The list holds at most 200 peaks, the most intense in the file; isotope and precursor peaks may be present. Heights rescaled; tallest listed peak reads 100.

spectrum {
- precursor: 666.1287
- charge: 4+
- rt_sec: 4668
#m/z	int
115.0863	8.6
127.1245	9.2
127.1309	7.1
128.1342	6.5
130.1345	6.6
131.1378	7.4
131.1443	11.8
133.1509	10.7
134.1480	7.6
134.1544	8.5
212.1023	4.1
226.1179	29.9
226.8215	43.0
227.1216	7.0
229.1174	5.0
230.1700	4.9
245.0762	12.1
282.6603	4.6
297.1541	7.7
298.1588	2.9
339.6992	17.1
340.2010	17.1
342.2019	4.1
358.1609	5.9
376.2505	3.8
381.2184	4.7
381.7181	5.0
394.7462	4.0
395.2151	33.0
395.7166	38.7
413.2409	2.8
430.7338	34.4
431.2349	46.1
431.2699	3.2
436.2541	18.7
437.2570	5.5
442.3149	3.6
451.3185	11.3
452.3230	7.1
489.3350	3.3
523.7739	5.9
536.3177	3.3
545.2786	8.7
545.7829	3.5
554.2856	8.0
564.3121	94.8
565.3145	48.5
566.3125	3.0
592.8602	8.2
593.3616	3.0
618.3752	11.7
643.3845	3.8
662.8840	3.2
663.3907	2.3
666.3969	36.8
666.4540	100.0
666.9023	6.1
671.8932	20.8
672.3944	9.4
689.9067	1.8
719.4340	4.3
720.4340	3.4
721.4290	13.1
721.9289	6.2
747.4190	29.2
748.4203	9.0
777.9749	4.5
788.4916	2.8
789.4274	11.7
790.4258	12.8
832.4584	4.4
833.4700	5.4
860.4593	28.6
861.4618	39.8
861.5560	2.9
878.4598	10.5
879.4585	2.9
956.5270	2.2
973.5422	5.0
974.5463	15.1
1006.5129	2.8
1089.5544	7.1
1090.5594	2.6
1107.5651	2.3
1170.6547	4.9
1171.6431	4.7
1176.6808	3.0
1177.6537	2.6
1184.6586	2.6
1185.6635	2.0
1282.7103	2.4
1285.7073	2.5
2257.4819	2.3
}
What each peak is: 127.1245 (reporter), 127.1309 (reporter), 128.1342 (reporter), 130.1345 (reporter), 131.1378 (reporter), 131.1443 (reporter), 133.1509 (reporter), 134.1480 (reporter), 134.1544 (reporter), 376.2505 (b1), 442.3149 (y2++), 451.3185 (y1), 452.3230 (y1 isotope), 489.3350 (b2), 592.8602 (y5++), 593.3616 (y5++ isotope), 618.3752 (b3), 643.3845 (y6++), 662.8840 (y7-H2O++), 663.3907 (y7-H2O++ isotope), 671.8932 (y7++), 672.3944 (y7++ isotope), 721.4290 (y8++), 721.9289 (y8++ isotope), 747.4190 (b4), 748.4203 (b4 isotope), 777.9749 (y9++), 860.4593 (b5-H2O), 878.4598 (b5), 879.4585 (b5 isotope), 1006.5129 (b6), 1089.5544 (b7-H2O), 1090.5594 (b7-H2O isotope), 1107.5651 (b7)
Ranking:
1) [TMTpro]-ALEEMQTIVGTGEDK[TMTpro]K[TMTpro] [0.99]
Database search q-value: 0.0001 | Protein: Lipoprotein (Bd0920, Q6MPD6) | Location: 126-141 | Precursor neutral mass: 2660.486 Da | Residues whose order the peaks leave open: G12-D14

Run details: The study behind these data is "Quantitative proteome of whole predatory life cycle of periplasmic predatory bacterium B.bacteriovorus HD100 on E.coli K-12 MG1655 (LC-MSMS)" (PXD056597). Taxonomy: Bdellovibrio bacteriovorus HD100. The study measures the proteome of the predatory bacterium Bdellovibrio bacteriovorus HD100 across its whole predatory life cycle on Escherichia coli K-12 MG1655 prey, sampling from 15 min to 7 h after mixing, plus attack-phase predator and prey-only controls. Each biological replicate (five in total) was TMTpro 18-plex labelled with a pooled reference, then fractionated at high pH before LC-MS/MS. Recorded for this sample: strain: HD100 and K-12 MG1655; material: cell pellet; genotype: wild type; medium: Ca/HEPES buffer. The digesting enzyme was trypsin. Which instrument? Orbitrap Fusion Lumos.